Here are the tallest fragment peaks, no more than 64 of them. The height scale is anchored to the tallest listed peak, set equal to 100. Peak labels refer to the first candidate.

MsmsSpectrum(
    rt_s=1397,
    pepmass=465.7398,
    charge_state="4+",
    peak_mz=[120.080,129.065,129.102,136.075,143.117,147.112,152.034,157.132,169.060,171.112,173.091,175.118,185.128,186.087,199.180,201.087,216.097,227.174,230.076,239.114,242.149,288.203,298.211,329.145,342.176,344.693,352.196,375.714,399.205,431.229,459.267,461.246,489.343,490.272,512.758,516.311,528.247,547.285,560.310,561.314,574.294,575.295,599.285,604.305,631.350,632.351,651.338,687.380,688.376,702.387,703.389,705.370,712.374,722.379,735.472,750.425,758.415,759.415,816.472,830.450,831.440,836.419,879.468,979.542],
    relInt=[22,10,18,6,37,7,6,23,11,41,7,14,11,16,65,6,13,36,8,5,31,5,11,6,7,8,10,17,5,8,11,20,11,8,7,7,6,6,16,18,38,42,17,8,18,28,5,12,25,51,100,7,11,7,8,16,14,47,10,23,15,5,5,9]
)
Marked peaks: y1 175.118, y3 399.205, y4 528.247, y5 599.285, y6 712.374, y9++ 512.758, y9+++ 342.176, b2 185.128, b3 298.211, b6 651.338, b7 722.379, b8 836.419, a2 157.132
Proposed peptide: ALLHSEANPSQIAESHR
Conf.: 90%
Runners-up: none
Modified residues: none
Molecular formula: C78H126N26O27
Precursor mass error: +0.8 ppm
Intensity explained: 12%
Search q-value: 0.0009
Protein: Histidine ammonia-lyase (haly-1, Q20502)
Neutral mass: 1858.930 Da

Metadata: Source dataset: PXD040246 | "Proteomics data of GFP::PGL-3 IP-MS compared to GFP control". The sample was taken from Caenorhabditis elegans. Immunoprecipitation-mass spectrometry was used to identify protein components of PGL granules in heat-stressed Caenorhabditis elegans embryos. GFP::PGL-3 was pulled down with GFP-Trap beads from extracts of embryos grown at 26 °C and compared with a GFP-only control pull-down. Experimental condition: material: embryos; treatment: heat stress (26 °C); extract: GFP-Trap immunoprecipitation. The peptides come from proteins digested with trypsin. Instrument used: Orbitrap Exploris 480. Fragmentation used: HCD.